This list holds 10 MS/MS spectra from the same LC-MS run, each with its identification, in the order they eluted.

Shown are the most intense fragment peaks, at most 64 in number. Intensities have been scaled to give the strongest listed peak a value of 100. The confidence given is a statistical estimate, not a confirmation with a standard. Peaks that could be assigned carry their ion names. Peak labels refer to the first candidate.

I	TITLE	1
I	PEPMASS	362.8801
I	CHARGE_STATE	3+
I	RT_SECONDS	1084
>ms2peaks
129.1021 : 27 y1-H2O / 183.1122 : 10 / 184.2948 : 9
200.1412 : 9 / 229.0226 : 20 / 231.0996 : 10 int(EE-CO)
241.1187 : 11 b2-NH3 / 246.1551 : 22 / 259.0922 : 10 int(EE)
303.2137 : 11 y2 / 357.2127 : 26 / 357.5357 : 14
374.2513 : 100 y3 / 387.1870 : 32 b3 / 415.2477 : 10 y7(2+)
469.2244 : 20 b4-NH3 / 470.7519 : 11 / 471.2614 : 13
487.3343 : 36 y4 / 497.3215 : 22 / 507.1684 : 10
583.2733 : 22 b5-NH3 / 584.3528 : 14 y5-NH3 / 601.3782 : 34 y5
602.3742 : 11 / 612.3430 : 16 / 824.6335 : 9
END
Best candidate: KEEVNIARK
Probability correct: 0.99
Mods: none; Precursor error: -0.8 ppm; Bond coverage: 6 of 8; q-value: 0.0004; Protein: Neuronal-specific septin-3 (SEPTIN3, Q9UH03)

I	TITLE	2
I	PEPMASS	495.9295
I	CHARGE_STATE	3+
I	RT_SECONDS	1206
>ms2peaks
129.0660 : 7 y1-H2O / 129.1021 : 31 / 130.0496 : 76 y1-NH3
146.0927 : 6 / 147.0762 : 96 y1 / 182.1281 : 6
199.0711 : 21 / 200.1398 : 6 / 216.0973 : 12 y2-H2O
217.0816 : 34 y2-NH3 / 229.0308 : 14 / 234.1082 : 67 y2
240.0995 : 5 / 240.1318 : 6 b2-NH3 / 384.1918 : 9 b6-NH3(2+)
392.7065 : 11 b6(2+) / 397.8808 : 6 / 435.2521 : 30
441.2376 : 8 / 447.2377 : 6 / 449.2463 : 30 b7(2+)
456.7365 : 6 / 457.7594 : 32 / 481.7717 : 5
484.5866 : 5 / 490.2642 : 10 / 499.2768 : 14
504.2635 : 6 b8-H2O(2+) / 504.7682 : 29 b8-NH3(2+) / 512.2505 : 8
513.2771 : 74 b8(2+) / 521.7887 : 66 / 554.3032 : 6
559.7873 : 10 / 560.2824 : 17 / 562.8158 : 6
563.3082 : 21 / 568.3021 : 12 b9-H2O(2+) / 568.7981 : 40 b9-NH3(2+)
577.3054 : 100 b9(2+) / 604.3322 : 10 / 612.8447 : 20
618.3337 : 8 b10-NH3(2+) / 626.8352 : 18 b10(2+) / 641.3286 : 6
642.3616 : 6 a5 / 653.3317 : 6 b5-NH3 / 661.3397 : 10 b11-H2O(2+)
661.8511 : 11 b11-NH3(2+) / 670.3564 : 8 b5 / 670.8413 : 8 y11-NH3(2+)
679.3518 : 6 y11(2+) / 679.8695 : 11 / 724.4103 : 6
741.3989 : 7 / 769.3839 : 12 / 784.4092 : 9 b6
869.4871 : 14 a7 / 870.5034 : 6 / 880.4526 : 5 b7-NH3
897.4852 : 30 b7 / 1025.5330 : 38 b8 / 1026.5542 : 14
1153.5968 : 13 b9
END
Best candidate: KQQRENIQQVSQ
Probability correct: 0.99
Mods: none; Precursor error: -1.9 ppm; Bond coverage: 8 of 11; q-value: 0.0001; Protein: Oxidation resistance protein 1 (OXR1, Q8N573)

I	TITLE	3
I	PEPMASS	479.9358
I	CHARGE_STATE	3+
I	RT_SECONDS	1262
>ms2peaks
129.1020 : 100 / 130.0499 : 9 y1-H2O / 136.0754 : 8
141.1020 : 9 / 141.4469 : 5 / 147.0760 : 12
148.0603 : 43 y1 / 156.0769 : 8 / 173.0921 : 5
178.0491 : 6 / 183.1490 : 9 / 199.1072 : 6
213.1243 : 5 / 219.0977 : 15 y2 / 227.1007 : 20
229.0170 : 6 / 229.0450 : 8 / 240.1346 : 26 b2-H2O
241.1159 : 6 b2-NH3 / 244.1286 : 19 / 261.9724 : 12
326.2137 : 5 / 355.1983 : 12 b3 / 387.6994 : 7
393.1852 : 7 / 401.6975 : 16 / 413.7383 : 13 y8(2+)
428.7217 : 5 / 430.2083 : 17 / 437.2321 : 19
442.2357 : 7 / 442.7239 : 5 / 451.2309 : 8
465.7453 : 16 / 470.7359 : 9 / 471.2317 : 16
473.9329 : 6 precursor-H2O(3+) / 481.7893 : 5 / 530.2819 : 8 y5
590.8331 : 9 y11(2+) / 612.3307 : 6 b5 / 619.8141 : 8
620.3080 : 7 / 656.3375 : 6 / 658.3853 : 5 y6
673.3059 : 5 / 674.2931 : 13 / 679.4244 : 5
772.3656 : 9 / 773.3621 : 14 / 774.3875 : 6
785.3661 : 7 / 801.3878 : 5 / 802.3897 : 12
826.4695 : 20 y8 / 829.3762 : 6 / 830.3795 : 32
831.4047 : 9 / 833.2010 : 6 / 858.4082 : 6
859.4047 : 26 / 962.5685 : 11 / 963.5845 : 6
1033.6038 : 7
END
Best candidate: KEPEKPAKPLTAE
Probability correct: 0.99
Mods: none; Precursor error: -1.3 ppm; Bond coverage: 7 of 12; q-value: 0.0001; Protein: Stromal membrane-associated protein 1 (SMAP1, Q8IYB5)

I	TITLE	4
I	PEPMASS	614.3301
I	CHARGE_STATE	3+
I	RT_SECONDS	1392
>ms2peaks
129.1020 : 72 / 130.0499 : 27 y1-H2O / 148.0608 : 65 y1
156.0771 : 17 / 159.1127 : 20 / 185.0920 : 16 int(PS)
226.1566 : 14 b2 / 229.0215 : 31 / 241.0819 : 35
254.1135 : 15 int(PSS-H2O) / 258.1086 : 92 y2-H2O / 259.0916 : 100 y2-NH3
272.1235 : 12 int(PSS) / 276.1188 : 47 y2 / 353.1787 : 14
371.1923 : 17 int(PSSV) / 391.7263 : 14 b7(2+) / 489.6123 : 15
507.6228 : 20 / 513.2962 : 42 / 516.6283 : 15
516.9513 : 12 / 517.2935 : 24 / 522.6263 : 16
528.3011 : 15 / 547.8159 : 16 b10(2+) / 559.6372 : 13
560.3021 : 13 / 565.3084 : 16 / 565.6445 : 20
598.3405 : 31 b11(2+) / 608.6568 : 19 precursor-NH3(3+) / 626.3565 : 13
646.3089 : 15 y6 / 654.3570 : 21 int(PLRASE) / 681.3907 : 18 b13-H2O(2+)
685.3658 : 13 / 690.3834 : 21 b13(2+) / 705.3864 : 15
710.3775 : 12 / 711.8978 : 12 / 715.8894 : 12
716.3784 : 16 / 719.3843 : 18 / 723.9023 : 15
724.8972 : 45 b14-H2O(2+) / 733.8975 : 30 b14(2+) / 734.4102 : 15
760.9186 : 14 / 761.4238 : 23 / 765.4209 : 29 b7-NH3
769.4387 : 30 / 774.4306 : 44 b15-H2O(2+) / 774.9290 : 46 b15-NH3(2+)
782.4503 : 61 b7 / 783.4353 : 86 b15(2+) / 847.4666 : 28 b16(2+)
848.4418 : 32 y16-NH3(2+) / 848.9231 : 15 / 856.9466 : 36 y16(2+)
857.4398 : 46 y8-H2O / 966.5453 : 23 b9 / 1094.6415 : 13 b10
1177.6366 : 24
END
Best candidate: KPLRASEPSKTPSSVQE
Probability correct: 0.99
Mods: none; Precursor error: -0.3 ppm; Bond coverage: 10 of 16; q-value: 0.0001; Protein: Protein bassoon (BSN, Q9UPA5)

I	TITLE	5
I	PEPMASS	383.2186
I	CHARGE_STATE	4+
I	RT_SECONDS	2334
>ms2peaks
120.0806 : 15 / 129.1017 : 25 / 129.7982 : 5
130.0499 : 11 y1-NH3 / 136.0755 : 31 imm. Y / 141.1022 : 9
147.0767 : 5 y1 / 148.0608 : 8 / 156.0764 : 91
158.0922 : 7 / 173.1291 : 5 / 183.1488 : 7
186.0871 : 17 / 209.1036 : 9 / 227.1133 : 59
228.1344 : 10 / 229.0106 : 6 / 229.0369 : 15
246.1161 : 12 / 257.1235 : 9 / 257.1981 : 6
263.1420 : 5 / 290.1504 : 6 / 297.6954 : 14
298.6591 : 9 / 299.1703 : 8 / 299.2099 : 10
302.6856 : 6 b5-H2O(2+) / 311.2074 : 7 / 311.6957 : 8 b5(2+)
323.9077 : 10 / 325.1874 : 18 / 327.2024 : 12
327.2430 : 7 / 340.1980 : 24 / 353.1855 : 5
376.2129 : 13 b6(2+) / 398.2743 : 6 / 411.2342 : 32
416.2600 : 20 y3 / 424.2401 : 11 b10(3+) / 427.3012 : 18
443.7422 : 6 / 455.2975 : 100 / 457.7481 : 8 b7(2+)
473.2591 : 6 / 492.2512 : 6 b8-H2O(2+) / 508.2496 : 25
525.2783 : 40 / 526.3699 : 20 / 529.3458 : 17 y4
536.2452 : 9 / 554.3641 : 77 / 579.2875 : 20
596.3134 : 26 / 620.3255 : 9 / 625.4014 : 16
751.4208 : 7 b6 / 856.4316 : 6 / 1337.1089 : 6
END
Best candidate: KRHSLEYSLRIQ
Probability correct: 0.90
Mods: none; Precursor error: -1.4 ppm; Bond coverage: 7 of 11; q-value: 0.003; Protein: Limbic system-associated membrane protein (LSAMP, Q13449)
Probable second peptide in the scan: KVVAGVANALAH, 3+, precursor 383.90. Ions: 156.08 is y1, 227.11 is y2, 340.20 is y3, 398.27 is b4, 411.23 is y4, 455.30 is b5, 525.28 is y5, 554.36 is b6, 596.31 is y6, 625.40 is b7

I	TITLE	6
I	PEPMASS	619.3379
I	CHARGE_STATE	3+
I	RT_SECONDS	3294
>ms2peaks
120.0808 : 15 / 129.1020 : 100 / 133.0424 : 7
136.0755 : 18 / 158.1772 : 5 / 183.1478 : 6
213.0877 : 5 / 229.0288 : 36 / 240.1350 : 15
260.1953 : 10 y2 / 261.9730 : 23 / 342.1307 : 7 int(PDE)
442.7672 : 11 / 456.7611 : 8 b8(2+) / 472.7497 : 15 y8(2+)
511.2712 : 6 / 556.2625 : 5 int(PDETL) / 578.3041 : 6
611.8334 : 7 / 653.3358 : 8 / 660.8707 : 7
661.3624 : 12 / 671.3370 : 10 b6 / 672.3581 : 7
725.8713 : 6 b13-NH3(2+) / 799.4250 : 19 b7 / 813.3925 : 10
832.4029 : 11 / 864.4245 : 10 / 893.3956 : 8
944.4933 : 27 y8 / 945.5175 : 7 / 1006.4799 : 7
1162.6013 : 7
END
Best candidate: KIDQEGKIPDETLEKL
Probability correct: 0.90
Mods: none; Precursor error: -1.1 ppm; Bond coverage: 4 of 15; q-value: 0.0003; Protein: Complex I assembly factor ACAD9, mitochondrial (ACAD9, Q9H845)

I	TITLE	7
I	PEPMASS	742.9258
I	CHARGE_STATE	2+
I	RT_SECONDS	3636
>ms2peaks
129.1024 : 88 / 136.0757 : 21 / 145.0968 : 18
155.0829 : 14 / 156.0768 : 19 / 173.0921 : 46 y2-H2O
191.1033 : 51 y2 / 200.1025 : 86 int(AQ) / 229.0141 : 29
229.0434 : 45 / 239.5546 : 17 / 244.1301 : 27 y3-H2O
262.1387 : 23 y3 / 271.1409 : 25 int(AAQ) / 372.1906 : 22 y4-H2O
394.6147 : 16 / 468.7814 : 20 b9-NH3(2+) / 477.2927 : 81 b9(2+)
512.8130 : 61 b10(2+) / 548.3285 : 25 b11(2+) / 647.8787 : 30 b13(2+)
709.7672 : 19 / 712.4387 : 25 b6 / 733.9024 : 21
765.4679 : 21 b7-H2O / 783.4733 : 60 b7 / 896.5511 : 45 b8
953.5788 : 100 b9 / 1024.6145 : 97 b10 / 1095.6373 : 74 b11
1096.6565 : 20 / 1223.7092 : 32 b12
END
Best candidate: KIQQLTALGAAQATA
Probability correct: 0.99
Mods: none; Precursor error: +0.8 ppm; Bond coverage: 8 of 14; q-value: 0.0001; Protein: Prefoldin subunit 5 (PFDN5, Q99471)

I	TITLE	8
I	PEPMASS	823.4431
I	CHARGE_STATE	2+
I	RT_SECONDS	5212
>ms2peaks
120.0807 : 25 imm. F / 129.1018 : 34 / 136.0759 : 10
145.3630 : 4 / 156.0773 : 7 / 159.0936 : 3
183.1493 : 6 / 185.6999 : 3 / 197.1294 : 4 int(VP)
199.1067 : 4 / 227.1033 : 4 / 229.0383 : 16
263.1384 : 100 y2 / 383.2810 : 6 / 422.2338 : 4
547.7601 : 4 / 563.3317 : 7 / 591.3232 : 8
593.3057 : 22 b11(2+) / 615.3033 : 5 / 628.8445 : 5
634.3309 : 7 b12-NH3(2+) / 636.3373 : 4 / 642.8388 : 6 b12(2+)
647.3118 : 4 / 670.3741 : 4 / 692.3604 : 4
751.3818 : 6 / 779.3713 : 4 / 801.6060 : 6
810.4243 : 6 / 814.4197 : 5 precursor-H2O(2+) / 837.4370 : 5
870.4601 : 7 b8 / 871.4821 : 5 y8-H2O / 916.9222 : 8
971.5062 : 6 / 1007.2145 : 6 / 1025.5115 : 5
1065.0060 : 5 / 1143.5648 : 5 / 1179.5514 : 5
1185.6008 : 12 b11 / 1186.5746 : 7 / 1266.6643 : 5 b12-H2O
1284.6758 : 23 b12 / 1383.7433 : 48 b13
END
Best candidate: KKAQDEGLLSDVVPF
Probability correct: 0.90
Mods: none; Precursor error: -0.4 ppm; Bond coverage: 4 of 14; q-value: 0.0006; Protein: Trifunctional enzyme subunit beta, mitochondrial (HADHB, P55084)

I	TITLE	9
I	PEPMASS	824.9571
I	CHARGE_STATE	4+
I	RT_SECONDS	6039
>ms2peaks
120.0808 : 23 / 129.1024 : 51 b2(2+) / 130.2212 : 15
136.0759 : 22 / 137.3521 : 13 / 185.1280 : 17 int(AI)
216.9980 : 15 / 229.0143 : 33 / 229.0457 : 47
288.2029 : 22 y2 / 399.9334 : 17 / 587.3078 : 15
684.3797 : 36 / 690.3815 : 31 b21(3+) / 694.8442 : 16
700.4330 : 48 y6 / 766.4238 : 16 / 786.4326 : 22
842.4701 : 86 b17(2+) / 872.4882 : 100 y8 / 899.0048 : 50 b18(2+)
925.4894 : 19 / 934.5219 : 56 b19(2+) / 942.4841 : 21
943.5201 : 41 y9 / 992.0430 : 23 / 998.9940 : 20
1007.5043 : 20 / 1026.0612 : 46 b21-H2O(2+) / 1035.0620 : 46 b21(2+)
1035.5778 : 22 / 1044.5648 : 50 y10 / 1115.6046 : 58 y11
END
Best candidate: KKAAIISAEGDSKAAELIANSLATAGDGLIELR
Probability correct: 0.90
Mods: none; Precursor error: +0.2 ppm; Bond coverage: 11 of 32; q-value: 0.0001; Protein: Prohibitin 1 (PHB1, P35232)

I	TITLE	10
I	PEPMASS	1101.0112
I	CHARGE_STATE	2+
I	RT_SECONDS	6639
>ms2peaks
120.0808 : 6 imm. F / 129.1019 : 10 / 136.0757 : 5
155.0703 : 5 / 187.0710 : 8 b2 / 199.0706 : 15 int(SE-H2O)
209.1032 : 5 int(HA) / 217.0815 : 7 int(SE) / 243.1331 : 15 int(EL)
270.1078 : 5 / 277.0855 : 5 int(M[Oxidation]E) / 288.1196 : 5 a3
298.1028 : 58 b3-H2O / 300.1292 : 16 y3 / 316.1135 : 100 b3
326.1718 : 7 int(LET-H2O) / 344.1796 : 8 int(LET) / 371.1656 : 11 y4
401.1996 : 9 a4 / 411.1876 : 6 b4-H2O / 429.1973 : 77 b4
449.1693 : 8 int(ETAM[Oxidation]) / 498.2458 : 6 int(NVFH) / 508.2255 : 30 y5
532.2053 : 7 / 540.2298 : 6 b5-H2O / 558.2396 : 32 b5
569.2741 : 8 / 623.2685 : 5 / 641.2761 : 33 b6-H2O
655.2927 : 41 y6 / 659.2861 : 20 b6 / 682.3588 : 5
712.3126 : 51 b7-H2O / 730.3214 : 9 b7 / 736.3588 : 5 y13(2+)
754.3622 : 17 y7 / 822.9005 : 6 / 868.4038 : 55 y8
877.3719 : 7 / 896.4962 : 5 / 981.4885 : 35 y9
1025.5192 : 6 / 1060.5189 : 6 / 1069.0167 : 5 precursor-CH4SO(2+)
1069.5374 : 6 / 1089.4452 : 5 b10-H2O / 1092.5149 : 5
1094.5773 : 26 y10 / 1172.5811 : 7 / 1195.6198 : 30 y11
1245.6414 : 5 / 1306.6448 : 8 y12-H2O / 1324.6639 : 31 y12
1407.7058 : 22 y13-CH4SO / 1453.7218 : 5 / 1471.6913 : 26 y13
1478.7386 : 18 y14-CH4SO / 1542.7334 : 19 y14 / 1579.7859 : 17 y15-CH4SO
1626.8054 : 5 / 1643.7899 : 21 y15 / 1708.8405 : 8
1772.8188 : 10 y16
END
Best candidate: [Acetyl]-GSELETAM[Oxidation]ETLINVFHAHSG
Probability correct: 0.99
Mods: acetylation on the N-terminus and oxidation on M8; Precursor error: -1.3 ppm; Bond coverage: 16 of 19; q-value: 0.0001; Protein: Protein S100-A1 (S100A1, P23297)

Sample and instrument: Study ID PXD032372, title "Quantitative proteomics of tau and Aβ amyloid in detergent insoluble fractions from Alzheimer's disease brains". The sample was sourced from Homo sapiens. Experimental condition: material: frontal cortex; clinical group: Alzheimer's disease. Proteolysis was carried out with Lys-N. For these measurements the instrument was Orbitrap Eclipse and fragmentation was done by HCD.